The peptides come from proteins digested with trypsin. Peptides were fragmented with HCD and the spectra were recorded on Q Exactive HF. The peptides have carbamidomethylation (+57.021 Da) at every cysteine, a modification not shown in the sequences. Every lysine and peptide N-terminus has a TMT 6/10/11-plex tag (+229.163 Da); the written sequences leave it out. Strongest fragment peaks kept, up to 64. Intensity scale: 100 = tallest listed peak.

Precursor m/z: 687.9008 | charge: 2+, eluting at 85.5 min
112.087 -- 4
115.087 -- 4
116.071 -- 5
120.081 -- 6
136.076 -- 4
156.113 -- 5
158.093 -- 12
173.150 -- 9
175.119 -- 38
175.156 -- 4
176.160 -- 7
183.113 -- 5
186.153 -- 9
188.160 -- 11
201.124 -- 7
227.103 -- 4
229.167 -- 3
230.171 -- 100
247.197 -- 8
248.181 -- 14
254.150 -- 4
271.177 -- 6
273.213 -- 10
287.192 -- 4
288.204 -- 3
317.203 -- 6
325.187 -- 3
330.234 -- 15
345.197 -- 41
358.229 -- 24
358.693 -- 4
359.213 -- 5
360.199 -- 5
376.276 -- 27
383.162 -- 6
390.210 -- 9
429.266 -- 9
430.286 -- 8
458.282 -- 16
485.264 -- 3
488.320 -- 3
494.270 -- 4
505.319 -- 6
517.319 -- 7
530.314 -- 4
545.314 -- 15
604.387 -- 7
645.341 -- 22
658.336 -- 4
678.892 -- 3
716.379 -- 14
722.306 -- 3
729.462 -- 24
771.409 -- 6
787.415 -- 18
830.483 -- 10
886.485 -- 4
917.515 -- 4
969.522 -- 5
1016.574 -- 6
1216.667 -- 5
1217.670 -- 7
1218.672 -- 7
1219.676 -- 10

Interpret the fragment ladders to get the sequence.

A precursor at m/z 687.9008 with charge 2+ means a neutral mass of 1373.787 Da.

y series read C-terminus first; origin at water plus a proton (19.018):
y1 376.276: +357.258 = K(+229.16)
y2 505.319: +129.043 = E
y3 604.387: +99.068 = V
y5 830.483: +226.096 = maybe E + P; order not shown
y6 917.515: +87.032 = S
Subtract the last y ion from the whole peptide (MH+): 457.28 = maybe D + L/I, or E + V, after taking off the terminal +229.16; order not shown

With a proton (1.007) as the starting point, the b ladder from the N-terminus reads:
b1 345.197: +344.190 = D with the terminal +229.16
b2 458.282: +113.085 = L/I
b3 545.314: +87.032 = S
b5 771.409: +226.095 = maybe E + P; order not shown
Difference between MH+ less water and the last b ion: 585.37 = a gap, not read here

These singly charged ions give only part of the sequence: DLS<gap 226.095>VEK. L is written for L/I.

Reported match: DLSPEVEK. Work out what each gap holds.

226.095 = PE (calculated 226.095)
The whole peptide comes to 1373.781 Da, against 1373.787 measured.

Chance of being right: 90%
What each peak is:
376.28 y1
505.32 y2
604.39 y3
830.48 y5
917.52 y6
345.20 b1
458.28 b2
545.31 b3
771.41 b5
317.20 a1
430.29 a2
517.32 a3
678.89 parent-H2O(2+)
230.17 intact tag
Probable co-eluting peptide: QATDAAVTVLR/2 at m/z 687.40, with y1 175.12, y2 288.20, b2 429.27, y4 488.32, b3 530.31, b4 645.34, b5 716.38, y7 729.46, b6 787.42, b7 886.49, y10 1016.57